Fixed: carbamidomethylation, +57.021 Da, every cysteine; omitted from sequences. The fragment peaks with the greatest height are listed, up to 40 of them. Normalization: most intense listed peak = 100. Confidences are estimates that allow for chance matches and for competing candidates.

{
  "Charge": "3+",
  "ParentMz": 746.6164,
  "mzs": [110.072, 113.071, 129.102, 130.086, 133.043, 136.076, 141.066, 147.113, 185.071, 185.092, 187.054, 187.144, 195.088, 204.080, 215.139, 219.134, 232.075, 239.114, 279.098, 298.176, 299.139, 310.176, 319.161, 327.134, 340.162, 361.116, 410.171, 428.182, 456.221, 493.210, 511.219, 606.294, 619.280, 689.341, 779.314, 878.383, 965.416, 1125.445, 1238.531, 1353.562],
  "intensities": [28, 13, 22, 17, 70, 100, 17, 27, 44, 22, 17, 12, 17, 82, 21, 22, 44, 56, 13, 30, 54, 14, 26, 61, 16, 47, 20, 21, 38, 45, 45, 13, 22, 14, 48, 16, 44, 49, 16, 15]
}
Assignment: CAECSNYDLCSVCYHGDK
Match confidence: high
Chemical formula: C89H132N26O34S4
Calculated monoisotopic mass: 2236.8282 Da
Matched intensity: 57%
Bond coverage: 12 of 17
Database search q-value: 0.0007
Neutral mass: 2236.827 Da
Explained peaks: y1 = 147.113, y3 = 319.161, y4 = 456.221, y5 = 619.280, y6 = 779.314, y7 = 878.383, y8 = 965.416, y9 = 1125.445, y10 = 1238.531, y11 = 1353.562, b2 = 232.075, b3 = 361.116, y1-H2O = 129.102, y1-NH3 = 130.086, a1 = 133.043, a2 = 204.080, int(HG) = 195.088, int(YD) = 279.098, imm(H) = 110.072, imm(Y) = 136.076

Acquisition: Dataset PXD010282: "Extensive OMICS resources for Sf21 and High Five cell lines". The study's record names Spodoptera frugiperda and Trichoplusia ni. Recorded for this sample: strain: Sf21; material: cells; extract: tryptic peptides, high pH reversed-phase prefractionated; method: MaxQuant Andromeda peak list, HCD FTMS. Enzyme used for proteolysis: trypsin. Where isotope peaks gave a fragment's charge, it was converted to its singly charged m/z.